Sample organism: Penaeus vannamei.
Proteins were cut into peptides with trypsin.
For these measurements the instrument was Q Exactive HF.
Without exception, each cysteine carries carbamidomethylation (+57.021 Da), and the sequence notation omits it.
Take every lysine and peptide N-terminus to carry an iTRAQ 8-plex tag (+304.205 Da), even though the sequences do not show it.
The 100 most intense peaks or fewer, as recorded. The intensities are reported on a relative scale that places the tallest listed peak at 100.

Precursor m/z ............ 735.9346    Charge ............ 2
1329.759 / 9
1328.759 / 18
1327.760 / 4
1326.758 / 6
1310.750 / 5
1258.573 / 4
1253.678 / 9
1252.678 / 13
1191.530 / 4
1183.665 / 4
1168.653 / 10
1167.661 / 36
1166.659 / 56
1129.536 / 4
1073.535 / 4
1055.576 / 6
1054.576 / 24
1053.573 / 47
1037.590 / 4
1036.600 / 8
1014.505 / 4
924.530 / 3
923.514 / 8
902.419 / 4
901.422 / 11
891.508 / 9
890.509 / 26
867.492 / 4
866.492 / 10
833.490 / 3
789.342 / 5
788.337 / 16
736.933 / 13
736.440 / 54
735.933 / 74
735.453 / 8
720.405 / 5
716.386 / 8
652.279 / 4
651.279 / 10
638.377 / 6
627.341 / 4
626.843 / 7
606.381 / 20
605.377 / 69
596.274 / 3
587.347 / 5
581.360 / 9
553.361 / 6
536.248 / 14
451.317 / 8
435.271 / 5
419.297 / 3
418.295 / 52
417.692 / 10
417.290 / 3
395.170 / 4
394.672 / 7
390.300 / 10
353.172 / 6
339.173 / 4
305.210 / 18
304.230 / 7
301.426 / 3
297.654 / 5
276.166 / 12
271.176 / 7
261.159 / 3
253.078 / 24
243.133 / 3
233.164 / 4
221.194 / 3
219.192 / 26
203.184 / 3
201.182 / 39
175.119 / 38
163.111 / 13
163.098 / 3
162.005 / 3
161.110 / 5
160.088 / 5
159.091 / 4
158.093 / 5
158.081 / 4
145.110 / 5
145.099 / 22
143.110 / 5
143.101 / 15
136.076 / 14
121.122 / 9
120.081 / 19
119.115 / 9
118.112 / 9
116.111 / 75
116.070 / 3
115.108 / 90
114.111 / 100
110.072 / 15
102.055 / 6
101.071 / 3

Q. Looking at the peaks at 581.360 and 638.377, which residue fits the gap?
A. A residue mass of 57.021, that of glycine (G), matches the observed gap of 57.017.

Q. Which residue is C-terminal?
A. It is arginine (R).

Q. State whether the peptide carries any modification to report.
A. No, none to report.

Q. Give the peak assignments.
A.
tag reporter: 114.111
tag reporter: 115.108
tag reporter: 116.111
prec++: 735.933
y5: 605.377
prec++ isotope: 736.440
b1: 418.295
y9: 1053.573
y1: 175.119
y8: 890.509
y9 isotope: 1054.576
y5 isotope: 606.381
imm(Y): 136.076
b5: 866.492
a1: 390.300
y8 isotope: 891.508
b2: 581.360
tag reporter: 121.122
tag reporter: 118.112
tag reporter: 119.115
b7: 1036.600
b6: 923.514
y2-NH3: 271.176
y9 2nd isotope: 1055.576
b3: 638.377
a2: 553.361
y6: 720.405
y1-NH3: 158.093
y3: 435.271
b5 isotope: 867.492
b8: 1183.665
b1 isotope: 419.297
y7: 833.490

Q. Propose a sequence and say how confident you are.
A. LYGLDGIFIR
Reliability: firm, 99%